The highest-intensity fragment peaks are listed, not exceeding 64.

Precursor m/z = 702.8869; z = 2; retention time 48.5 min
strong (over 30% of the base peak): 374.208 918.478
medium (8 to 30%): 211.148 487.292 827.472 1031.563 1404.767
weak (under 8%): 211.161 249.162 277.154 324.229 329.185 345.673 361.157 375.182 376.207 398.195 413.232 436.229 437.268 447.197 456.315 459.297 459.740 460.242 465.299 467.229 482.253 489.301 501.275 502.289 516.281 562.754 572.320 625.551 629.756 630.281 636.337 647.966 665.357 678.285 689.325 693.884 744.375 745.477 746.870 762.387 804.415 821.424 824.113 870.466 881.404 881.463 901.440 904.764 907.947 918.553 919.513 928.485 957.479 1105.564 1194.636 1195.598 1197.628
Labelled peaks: 436.229: y3, 636.337: y5, 821.424: y7, 918.478: y8, 459.740: y8^2+, 1031.563: y9, 516.281: y9^2+, 1194.636: y10, 211.148: b2, 374.208: b3, 487.292: b4, 870.466: b8, 804.415: y7-NH3, 901.440: y8-NH3, 459.297: a4, 693.884: parent-H2O^2+, 1404.767: parent, 277.154: internal IY
Ranked matches:
1. PIYIPGQTVNFR	0.99
Chemical formula: C66H101N17O17; Theoretical neutral mass: 1403.7561 Da; Precursor mass error: +2.2 ppm; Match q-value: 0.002; Neutral mass: 1403.759 Da

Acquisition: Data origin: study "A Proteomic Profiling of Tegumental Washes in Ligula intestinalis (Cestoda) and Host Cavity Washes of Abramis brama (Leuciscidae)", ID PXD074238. Proteins were subjected to digestion with trypsin. The measurements were made on timsTOF Pro.